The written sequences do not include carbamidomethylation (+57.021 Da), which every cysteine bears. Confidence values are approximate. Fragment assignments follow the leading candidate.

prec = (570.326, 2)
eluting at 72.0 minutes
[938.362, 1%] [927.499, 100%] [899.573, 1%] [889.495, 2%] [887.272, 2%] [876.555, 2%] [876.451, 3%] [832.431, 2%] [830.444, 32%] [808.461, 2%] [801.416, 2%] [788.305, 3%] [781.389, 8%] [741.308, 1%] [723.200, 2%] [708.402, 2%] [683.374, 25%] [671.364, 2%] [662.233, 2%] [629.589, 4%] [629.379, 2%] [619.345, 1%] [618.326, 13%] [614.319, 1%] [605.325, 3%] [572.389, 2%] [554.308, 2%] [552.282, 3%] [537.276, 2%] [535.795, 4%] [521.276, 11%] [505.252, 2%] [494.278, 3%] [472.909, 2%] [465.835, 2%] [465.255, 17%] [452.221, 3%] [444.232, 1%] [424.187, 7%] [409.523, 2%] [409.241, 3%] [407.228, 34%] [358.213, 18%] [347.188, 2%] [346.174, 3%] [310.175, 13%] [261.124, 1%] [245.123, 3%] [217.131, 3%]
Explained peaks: 310.175 y2; 407.228 y3; 683.374 y5; 830.444 y6; 927.499 y7; 552.282 y4-H2O; 261.124 int. YP; 358.213 int. PFI; 424.187 int. YPY; 521.276 int. PFIY; 618.326 int. PFIYP; 781.389 int. PFIYPY
Matches: {"IVPFIYPYK": "99%"}
Formula: C60H86N10O12
Calculated mass: 1138.6427 Da
Explained intensity: 74%
Backbone bonds with an ion: 5 of 8
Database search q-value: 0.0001
Stretches of unproven order: I1-V2, I5-Y6, Y8-K9

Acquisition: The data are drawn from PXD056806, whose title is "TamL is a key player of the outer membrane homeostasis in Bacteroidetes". Biological source: Flavobacterium johnsoniae. Recorded for this sample: medium: CYE medium. Digestion protease: trypsin. Instrument | timsTOF Pro.